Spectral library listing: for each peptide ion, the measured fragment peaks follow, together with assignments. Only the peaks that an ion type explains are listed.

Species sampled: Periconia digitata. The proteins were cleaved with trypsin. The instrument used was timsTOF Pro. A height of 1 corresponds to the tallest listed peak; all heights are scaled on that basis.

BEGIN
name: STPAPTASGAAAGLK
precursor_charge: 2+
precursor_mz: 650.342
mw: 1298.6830
#MZ	rel_int	ion
329.176	0.014	y8-NH3^2
339.164	0.015	b4-H2O
357.171	0.045	b4
587.338	0.051	y7
641.838	0.066	p-NH3^2
674.379	0.080	y8
745.415	0.047	y9
846.457	0.106	y10
943.516	1.000	y11
1014.544	0.096	y12
1093.586	0.064	y13-H2O
1111.605	0.993	y13
1212.674	0.023	y14
END
Match probability: 0.99

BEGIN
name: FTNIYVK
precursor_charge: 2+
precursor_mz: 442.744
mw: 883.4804
#MZ	rel_int	ion
329.182	0.126	internal TNI
409.238	0.166	y3
522.322	0.084	y4
619.347	0.046	y5-NH3
622.292	0.053	b5-NH3
636.366	1.000	y5
737.416	0.947	y6
END
Match probability: 0.95